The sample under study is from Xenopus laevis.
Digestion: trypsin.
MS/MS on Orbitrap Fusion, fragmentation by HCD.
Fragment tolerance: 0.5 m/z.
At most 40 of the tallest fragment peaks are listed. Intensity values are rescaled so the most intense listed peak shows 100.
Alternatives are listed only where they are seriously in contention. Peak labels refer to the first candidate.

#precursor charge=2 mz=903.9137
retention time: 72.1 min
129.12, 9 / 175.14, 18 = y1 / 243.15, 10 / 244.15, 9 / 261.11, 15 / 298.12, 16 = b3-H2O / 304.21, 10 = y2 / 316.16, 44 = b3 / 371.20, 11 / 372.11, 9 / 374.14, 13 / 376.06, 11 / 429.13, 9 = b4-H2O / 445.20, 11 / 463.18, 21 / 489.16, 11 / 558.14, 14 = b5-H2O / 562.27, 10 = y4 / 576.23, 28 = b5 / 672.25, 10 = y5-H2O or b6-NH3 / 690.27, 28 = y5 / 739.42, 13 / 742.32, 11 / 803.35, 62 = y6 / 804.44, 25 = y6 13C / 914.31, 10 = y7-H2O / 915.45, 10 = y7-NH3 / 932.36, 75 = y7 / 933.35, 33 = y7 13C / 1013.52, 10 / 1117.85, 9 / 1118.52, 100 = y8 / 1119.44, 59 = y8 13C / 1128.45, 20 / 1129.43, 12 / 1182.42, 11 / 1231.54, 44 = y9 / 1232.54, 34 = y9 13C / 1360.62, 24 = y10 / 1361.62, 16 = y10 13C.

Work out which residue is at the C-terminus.
R (arginine).

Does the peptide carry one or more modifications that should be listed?
No modification to report.

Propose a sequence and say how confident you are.
ISDMELWELQEEER, 99%

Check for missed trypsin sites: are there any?
None present.

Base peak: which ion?
For m/z 1118.52, the assignment is y8: the last 8 residues (WELQEEER), charge 1+.

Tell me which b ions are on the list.
b3 and b5.

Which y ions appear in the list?
y1, y2, y4, y5, y6, y7, y8, y9 and y10.